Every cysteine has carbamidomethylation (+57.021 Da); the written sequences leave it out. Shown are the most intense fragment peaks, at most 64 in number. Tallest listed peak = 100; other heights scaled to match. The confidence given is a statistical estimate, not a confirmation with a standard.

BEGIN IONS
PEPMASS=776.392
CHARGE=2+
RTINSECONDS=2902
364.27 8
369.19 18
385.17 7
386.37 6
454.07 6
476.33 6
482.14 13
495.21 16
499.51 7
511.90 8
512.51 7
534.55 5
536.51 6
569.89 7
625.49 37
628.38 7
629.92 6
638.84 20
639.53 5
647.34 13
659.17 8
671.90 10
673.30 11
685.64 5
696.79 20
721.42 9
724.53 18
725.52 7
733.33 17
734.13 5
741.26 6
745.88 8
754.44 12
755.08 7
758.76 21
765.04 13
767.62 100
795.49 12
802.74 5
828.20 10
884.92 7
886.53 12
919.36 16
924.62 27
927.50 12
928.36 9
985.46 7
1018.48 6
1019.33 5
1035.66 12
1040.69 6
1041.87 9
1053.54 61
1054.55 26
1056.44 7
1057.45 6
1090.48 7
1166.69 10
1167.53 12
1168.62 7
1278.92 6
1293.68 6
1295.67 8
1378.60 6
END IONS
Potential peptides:
* CPQIEEAVIQSGSK[+6.0201]	very strong, 99%
Chemical formula: C58[13C]6H108N18O24S; Theoretical neutral mass: 1550.7706 Da; Explained intensity: 50%; Cleavages seen: 8 of 13; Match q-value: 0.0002; From protein: Guanine nucleotide-binding protein-like 3 (Gnl3, Q8CI11); Position in protein: 156-169; Neutral mass: 1550.769 Da; Residues the ladder does not order: C1-Q3, S11-K14
Fragment matches: b3-NH3+ at 369.19, b4-NH3+ at 482.14, y5-NH3+ at 495.21, y6+ at 625.49, b5+ at 628.38, y7+ at 724.53, y7+ iso1 at 725.52, parent-H2O++ at 767.62, y8+ at 795.49, y9+ at 924.62, b8+ at 927.50, y10-H2O+ at 1035.66, b9+ at 1040.69, y10+ at 1053.54, y10+ iso1 at 1054.55, y11+ at 1166.69, b10+ at 1168.62, b12-NH3+ at 1295.67

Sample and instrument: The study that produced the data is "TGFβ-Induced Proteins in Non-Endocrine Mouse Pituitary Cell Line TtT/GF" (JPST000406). The origin of the sample is Mus musculus. The sample: strain: TtT/GF; material: cultured cells; silac mix: vehicle (light) and TGFβ (heavy); fraction: fraction 4. Protein digestion was performed with trypsin. Spectra from LTQ Orbitrap. Fragment tolerance: 0.5 m/z.